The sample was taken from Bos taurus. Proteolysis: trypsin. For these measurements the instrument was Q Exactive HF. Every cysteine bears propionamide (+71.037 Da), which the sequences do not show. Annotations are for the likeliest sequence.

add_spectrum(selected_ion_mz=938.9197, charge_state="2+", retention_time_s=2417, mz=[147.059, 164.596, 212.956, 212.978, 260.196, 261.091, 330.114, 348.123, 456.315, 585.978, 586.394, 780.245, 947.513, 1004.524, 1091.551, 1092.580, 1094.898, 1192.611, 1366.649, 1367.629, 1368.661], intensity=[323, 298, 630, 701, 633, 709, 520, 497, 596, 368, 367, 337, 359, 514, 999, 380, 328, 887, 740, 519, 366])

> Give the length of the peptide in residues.
It has 17 residues.

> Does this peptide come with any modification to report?
Negative.

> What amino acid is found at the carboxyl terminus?
Lysine [K].

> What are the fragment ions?
260.196: y2, 261.091: b2, 330.114: b3-H2O, 348.123: b3, 456.315: y4, 947.513: y9, 1004.524: y10, 1091.551: y11, 1192.611: y12, 1366.649: y13

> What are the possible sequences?
1) MESYCTSGSTDTSPVIK, 99%

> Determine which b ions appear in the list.
b2 and b3.

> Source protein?
D-beta-hydroxybutyrate dehydrogenase, mitochondrial (BDH1, Q02337), residues 285 to 301.

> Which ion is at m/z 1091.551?
The identity of the m/z 1091.551 peak is y11: the last 11 residues (SGSTDTSPVIK), charge 1+.